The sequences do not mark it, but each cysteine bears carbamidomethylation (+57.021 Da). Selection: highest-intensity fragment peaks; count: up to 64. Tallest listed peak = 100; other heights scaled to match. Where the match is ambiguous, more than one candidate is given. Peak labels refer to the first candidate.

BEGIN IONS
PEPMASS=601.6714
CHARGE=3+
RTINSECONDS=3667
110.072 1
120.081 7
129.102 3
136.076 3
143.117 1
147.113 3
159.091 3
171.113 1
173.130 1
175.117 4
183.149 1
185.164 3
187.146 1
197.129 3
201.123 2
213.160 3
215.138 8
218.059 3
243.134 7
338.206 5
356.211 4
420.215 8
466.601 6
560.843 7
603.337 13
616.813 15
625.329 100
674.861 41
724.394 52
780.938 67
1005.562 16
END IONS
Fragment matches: y1 at 175.117, y4 at 420.215, y12 2+ at 625.329, y13 2+ at 674.861, y14 2+ at 724.394, y15 2+ at 780.938, b2 at 243.134, y12-NH3 2+ at 616.813, b3-H2O at 338.206, a2 at 215.138, int AV-CO at 143.117, int AV at 171.113, int LV-CO at 185.164, int VP at 197.129, int LV at 213.160
Proposed sequence: ELLVVPAVQAIVESTGR with a sodium ion in place of a proton (+21.982 Da); the site is not settled
Reliability: 40%
Other candidates: anything else 60%

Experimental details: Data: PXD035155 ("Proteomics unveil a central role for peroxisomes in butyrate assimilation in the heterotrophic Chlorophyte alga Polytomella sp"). The analysed material came from Polytomella sp. SAG 198.80. Experimental condition: strain: SAG 198.80; material: cells; medium: HBP medium with butyrate (1 gC/L); time: exponential growth phase. The enzyme used for digestion was trypsin. Instrument of acquisition: Q Exactive HF.